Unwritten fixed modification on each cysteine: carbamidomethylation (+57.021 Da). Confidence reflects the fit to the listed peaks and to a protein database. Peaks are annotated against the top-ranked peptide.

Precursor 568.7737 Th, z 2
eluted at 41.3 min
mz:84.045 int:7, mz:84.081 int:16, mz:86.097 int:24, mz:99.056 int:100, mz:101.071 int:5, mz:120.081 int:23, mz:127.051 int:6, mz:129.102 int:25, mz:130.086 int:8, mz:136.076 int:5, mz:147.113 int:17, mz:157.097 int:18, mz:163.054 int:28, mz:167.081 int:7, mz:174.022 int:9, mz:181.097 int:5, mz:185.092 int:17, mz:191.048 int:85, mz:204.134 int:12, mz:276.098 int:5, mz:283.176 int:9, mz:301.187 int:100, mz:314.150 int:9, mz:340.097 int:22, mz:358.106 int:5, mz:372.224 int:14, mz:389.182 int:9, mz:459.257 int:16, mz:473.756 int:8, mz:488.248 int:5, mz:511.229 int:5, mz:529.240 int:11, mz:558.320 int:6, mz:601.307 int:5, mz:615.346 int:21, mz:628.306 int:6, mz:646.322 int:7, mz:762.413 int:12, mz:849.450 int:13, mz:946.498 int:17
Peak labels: y1 (147.113); y2 (204.134); y3 (301.187); y4 (372.224); y5 (459.257); y6 (558.320); y7 (615.346); y8 (762.413); y9 (849.450); y10 (946.498); y10²⁺ (473.756); b1 (191.048); y1-H2O (129.102); y1-NH3 (130.086); y3-H2O (283.176); a1 (163.054); internal-GV (157.097); internal-PS-H2O (167.081); internal-PS (185.092); internal-PSFG (389.182); internal-PSFGV (488.248); immonium K-NH3 (84.081); immonium F (120.081)
Possible peptides:
1. [Carbamyl]-M[Oxidation]PSFGVSAPGK	confident, 99%
Mods: carbamylation on the N-terminus and oxidation on M1
Calculated monoisotopic mass: 1135.5332 Da
Backbone bonds with an ion: 10 of 10
Protein's organism: Homo sapiens
Precursor neutral mass: 1135.533 Da
Stretches of unproven order: none

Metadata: Derived from Homo sapiens. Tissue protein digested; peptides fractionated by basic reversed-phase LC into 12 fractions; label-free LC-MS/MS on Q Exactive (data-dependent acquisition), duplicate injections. The sample: material: lung tissue; clinical group: lung squamous cell carcinoma tumor; method: label-free LC-MS/MS, Q Exactive, basic reversed-phase fractionation; fraction: bRPLC fraction 09. Protein digestion was performed with trypsin. Acquired with HCD fragmentation.